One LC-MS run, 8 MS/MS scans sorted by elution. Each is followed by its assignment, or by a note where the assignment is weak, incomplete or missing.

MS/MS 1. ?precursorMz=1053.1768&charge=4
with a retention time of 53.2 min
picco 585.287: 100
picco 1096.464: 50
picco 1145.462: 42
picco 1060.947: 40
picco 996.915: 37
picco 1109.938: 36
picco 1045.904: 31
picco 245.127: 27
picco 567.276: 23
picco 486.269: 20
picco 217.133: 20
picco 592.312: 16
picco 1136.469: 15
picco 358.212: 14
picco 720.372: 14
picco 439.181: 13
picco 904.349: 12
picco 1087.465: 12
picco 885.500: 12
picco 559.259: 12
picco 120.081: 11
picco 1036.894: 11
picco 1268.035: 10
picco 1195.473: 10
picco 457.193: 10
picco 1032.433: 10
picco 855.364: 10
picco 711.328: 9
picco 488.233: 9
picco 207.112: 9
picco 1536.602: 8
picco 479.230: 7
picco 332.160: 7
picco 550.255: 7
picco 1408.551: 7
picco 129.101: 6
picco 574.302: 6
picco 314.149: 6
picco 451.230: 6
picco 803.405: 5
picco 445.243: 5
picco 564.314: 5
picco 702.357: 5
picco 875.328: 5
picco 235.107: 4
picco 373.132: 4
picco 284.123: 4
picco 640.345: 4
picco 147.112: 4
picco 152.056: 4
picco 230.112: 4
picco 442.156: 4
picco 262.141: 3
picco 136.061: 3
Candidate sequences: {"FSPFLQTAEDNTQDEVAGAPADHHGPS[+79.9663]DEEQGS[+79.9663]PPEDK": 0.90}
Mods: phosphorylation on S27 and phosphorylation on S33
Intensity explained: 64%
Cleavages seen: 9 of 37
Peak identities:
mz,ion
147.112,y1
262.141,y2
488.233,y4
585.287,y5
235.107,b2
332.160,b3
479.230,b4
592.312,b5
720.372,b6
129.101,y1-18
567.276,y5-18
711.328,y7-98
904.349,y16-98(2+)
1045.904,y19-98(2+)
1109.938,y21-98(2+)
1145.462,y22-98(2+)
314.149,b3-18
574.302,b5-18
702.357,b6-18
803.405,b7-18
207.112,a2
451.230,a4
564.314,a5
217.133,PF-28 internal
230.112,QT internal
245.127,PF internal
284.123,PAD internal
358.212,PFL internal
373.132,QDE internal
439.181,PPED internal
445.243,SPFL internal
486.269,PFLQ internal
120.081,immonium F

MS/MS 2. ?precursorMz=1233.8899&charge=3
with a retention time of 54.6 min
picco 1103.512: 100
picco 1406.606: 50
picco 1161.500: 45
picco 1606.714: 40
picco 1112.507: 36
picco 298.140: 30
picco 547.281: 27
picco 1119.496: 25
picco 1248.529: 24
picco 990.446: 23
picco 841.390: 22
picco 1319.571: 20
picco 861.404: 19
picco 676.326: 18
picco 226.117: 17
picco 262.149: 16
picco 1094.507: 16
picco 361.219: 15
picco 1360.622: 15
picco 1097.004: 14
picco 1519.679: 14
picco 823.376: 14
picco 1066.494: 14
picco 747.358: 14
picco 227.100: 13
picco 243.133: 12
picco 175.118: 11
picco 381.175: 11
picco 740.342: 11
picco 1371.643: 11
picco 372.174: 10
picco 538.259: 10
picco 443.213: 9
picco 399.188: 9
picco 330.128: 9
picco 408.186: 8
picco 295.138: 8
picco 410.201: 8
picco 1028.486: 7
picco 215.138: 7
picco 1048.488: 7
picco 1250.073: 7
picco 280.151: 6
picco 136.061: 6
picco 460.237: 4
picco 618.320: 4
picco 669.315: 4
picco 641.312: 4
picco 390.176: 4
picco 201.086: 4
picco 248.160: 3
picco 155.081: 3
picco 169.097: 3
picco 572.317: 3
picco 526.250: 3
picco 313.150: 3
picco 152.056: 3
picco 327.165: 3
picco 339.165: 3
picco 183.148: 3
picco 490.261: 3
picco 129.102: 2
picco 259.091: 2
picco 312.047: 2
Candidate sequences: {"IEEAPEATPQPSQPGPSS[+79.9663]PISLSAEEENAEGEVSR": 0.80, "IEEAPEATPQPSQPGPS[+79.9663]SPISLSAEEENAEGEVSR": 0.20}
Same sequence; the site is what is uncertain.
Peak identities under the best match:
mz,ion
175.118,y1
262.149,y2
361.219,y3
490.261,y4
547.281,y5
676.326,y6
747.358,y7
861.404,y8
990.446,y9
1119.496,y10
1248.529,y11
1319.571,y12
1406.606,y13
1519.679,y14
1606.714,y15
1161.500,y22(2+)
243.133,b2
372.174,b3
443.213,b4
669.315,b6
740.342,b7
841.390,b8
1066.494,b10
1112.507,y22-98(2+)
823.376,b8-18
1048.488,b10-18
1360.622,b13-18
215.138,a2
641.312,a6
155.081,PG internal
169.097,AP internal
201.086,EA internal
226.117,PQ internal
227.100,PE internal
259.091,EE internal
295.138,QPS-18 internal
298.140,EAP internal
313.150,QPS internal
327.165,TPQ internal
330.128,EEA internal
339.165,PGPS internal
399.188,PEAT internal
410.201,PQPS internal
538.259,PQPSQ internal

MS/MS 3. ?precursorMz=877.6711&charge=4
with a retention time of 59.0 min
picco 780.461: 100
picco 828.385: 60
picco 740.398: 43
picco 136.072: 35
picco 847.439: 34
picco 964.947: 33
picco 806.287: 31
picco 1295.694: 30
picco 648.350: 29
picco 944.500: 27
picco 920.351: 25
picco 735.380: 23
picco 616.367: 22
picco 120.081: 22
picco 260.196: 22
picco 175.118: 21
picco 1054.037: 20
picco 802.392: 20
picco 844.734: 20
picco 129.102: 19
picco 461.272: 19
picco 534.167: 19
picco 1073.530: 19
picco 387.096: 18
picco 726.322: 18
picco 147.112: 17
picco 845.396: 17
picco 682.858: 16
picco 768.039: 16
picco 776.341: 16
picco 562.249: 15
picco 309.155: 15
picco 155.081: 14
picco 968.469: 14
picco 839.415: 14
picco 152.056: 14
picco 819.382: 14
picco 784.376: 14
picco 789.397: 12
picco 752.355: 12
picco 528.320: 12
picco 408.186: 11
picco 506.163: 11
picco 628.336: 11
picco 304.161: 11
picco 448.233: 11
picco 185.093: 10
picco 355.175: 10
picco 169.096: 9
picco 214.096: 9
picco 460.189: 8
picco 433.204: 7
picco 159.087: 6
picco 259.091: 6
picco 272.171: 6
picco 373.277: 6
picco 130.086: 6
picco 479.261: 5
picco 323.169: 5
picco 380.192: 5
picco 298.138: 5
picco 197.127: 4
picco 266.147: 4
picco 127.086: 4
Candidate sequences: {"KEELGASSPSYGPPNLGFVDS[+79.9663]PSSGTHLGGLELK": 0.85, "something unlisted": 0.15}
Mods: phosphorylation on S21
Intensity explained: 26%
Cleavages seen: 6 of 33
Peak identities:
mz,ion
147.112,y1
260.196,y2
616.367,y6
1295.694,y13
648.350,y13(2+)
768.039,y22(3+)
802.392,b8
129.102,y1-18
130.086,y1-17
682.858,y14-98(2+)
1054.037,y21-98(2+)
185.093,b3-18(2+)
784.376,b8-18
968.469,b10-18
309.155,PPN internal
479.261,PPNLG internal
120.081,immonium F

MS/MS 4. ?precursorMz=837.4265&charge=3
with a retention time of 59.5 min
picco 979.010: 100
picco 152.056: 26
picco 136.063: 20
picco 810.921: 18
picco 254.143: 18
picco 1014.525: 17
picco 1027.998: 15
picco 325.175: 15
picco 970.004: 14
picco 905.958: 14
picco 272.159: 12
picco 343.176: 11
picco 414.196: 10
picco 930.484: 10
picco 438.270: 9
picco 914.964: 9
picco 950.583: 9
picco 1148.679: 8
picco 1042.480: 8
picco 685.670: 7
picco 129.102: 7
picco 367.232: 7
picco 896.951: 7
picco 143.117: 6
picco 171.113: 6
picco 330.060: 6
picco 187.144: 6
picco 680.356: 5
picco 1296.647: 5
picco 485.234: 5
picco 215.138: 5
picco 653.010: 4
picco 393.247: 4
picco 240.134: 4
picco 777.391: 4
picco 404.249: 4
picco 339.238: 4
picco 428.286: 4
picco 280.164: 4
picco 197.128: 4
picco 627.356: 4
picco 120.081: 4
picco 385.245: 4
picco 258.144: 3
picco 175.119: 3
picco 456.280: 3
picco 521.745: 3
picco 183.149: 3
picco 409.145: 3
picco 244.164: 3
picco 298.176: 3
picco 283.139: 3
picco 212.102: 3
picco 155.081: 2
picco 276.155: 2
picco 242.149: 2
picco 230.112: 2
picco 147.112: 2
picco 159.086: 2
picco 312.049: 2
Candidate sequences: {"GLTLAPGLS[+79.9663]PARPLFGSDFEKEK": 0.99}
Mods: phosphorylation on S9
Intensity explained: 52%
Cleavages seen: 10 of 22
Peak identities:
mz,ion
147.112,y1
276.155,y2
404.249,y3
680.356,y5
1296.647,y11
810.921,y14(2+)
1027.998,y18(2+)
171.113,b2
272.159,b3
385.245,b4
456.280,b5
129.102,y1-18
258.144,y2-18
930.484,y17-98(2+)
979.010,y18-98(2+)
1014.525,y19-98(2+)
367.232,b4-18
438.270,b5-18
143.117,a2
244.164,a3
428.286,a5
155.081,PG internal
187.144,LT-28 internal
197.128,LT-18 internal
215.138,LT internal
120.081,immonium F

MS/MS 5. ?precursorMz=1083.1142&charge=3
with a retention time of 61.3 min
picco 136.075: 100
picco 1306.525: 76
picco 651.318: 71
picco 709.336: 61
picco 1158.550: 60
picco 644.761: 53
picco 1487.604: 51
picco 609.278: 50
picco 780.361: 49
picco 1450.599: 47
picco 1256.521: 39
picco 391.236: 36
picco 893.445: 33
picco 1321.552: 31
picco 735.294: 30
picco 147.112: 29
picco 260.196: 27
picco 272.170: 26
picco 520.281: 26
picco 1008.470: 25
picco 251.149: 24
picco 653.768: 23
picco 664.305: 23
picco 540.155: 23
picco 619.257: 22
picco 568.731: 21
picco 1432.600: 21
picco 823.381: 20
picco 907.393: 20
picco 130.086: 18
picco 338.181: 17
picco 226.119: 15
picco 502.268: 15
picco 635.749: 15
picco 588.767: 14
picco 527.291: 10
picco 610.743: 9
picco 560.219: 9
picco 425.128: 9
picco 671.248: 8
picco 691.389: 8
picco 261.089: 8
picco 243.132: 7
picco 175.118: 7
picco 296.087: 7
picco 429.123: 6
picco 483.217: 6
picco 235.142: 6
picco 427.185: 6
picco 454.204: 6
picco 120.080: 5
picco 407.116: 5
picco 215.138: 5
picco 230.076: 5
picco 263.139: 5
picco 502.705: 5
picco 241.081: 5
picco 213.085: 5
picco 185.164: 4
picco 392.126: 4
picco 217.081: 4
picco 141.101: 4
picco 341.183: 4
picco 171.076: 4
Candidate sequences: {"HLSPNDNENDTSYVIES[+79.9663]DEDLEMEMLK": 0.95}
Mods: phosphorylation on S17
Intensity explained: 63%
Cleavages seen: 15 of 26
Peak identities:
mz,ion
147.112,y1
260.196,y2
391.236,y3
520.281,y4
651.318,y5
780.361,y6
893.445,y7
1008.470,y8
251.149,b2
338.181,b3
664.305,b6
907.393,b8
568.731,b10(2+)
619.257,b11(2+)
1487.604,b13
130.086,y1-17
502.268,y4-18
1321.552,y11-98
1450.599,y12-98
502.705,b9-17(2+)
560.219,b10-17(2+)
610.743,b11-17(2+)
1306.525,b12-18
653.768,b12-18(2+)
735.294,b13-18(2+)
215.138,IE-28 internal
217.081,DT internal
230.076,ND internal
235.142,YV-28 internal
243.132,IE internal
261.089,EM internal
263.139,YV internal
136.075,immonium Y

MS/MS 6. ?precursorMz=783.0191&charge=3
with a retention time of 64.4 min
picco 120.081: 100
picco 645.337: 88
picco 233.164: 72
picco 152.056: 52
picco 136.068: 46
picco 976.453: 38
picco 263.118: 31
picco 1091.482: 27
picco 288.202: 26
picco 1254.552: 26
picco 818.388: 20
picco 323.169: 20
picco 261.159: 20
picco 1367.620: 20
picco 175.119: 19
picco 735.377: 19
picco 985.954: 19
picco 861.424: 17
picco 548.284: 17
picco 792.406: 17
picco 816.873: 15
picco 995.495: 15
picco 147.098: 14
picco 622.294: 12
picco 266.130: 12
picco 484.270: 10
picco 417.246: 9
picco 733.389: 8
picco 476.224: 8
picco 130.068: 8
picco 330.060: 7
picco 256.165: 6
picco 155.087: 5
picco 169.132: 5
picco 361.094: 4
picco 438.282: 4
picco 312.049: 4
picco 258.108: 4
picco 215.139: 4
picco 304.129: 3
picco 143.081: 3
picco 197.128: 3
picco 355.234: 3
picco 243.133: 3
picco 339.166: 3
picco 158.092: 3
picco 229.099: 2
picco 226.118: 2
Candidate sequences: {"FLEQVHQLYDDS[+79.9663]FPMEIR": 0.99}
Mods: phosphorylation on S12
Intensity explained: 64%
Cleavages seen: 7 of 17
Peak identities:
mz,ion
175.119,y1
288.202,y2
417.246,y3
548.284,y4
645.337,y5
323.169,y5(2+)
792.406,y6
261.159,b2
158.092,y1-17
266.130,y4-17(2+)
861.424,y7-98
976.453,y8-98
1091.482,y9-98
1254.552,y10-98
1367.620,y11-98
816.873,y13-98(2+)
233.164,a2
215.139,LE-28 internal
229.099,PM internal
243.133,LE internal
258.108,EQ internal
120.081,immonium F

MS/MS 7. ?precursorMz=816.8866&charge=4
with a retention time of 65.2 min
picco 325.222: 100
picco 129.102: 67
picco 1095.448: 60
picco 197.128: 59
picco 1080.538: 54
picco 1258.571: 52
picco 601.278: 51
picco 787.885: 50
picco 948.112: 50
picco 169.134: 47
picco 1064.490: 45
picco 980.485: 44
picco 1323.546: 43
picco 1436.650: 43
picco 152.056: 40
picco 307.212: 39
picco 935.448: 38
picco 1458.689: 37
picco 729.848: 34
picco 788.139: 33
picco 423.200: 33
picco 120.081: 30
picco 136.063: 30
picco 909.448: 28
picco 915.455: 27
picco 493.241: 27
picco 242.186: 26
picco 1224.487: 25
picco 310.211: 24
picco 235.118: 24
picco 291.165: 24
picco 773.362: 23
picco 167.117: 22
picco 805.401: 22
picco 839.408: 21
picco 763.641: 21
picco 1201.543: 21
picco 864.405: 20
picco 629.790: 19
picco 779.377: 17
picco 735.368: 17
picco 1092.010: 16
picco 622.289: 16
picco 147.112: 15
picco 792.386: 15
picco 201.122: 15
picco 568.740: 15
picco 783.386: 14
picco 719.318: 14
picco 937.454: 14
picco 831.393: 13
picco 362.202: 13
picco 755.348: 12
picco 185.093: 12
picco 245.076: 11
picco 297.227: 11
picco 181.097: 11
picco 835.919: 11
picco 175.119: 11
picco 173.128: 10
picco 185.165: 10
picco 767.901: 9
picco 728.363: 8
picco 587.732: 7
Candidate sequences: {"KIT[+79.9663]PPSS[+79.9663]PHSLTSTLVSLGHEEALEMAGSK": 0.75, "KIT[+79.9663]PPS[+79.9663]SPHSLTSTLVSLGHEEALEMAGSK": 0.20}
Same sequence; the site is what is uncertain.
Peak identities under the best match:
mz,ion
147.112,y1
291.165,y3
362.202,y4
493.241,y5
622.289,y6
735.368,y7
935.448,y9
1064.490,y10
1201.543,y11
601.278,y11(2+)
1258.571,y12
629.790,y12(2+)
1458.689,y14
729.848,y14(2+)
779.377,y15(2+)
835.919,y16(2+)
980.485,y19(2+)
1080.538,y21(2+)
948.112,y27(3+)
242.186,b2
423.200,b3
129.102,y1-18
325.222,b3-98
773.362,b7-98
587.732,b10-18(2+)
805.401,b15-98(2+)
1092.010,b20-18(2+)
792.386,prec-98(4+)
173.128,SL-28 internal
185.093,PS internal
201.122,SL internal
235.118,PH internal

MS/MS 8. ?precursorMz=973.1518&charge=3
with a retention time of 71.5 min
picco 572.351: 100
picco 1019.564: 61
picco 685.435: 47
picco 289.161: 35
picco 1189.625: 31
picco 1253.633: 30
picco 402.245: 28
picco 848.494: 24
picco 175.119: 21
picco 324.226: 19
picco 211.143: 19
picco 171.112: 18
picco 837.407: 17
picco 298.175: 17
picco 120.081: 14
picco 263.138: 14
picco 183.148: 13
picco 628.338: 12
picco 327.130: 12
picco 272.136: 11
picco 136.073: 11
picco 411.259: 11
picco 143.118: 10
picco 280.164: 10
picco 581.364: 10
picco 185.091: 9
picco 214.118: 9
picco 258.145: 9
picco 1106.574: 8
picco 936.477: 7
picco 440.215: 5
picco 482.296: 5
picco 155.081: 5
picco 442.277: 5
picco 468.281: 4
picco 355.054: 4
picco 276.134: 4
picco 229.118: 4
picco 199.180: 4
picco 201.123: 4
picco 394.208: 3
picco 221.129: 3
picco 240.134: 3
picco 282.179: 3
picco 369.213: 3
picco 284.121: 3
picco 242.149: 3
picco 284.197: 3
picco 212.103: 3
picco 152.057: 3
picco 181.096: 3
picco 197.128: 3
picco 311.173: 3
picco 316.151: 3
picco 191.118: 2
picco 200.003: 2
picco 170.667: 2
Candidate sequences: {"AVSPLLLTTTNSS[+79.9663]EGLSM[+15.9949]GNYIGLINR": 0.25, "AVSPLLLT[+79.9663]TTNSSEGLSM[+15.9949]GNYIGLINR": 0.20, "AVSPLLLTTTNS[+79.9663]SEGLSM[+15.9949]GNYIGLINR": 0.20, "AVSPLLLTT[+79.9663]TNSSEGLSM[+15.9949]GNYIGLINR": 0.10, "something unlisted": 0.25}
Same sequence; the site is what is uncertain.
Peak identities under the best match:
mz,ion
175.119,y1
289.161,y2
402.245,y3
572.351,y5
685.435,y6
848.494,y7
1019.564,y9
1253.633,y11
171.112,b2
258.145,b3
468.281,b5
581.364,b6
272.136,y2-17
1189.625,y11-64
240.134,b3-18
143.118,a2
183.148,PL-28 internal
185.091,SP internal
201.123,LS internal
211.143,PL internal
280.164,SPL-18 internal
284.197,IGL internal
298.175,SPL internal
324.226,PLL internal
411.259,SPLL internal

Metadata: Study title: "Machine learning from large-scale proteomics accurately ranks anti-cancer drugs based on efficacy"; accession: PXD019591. Species of origin: Homo sapiens. Sample details: material: cancer cell line. Digestion protease: trypsin. Spectrometer: Q Exactive Plus.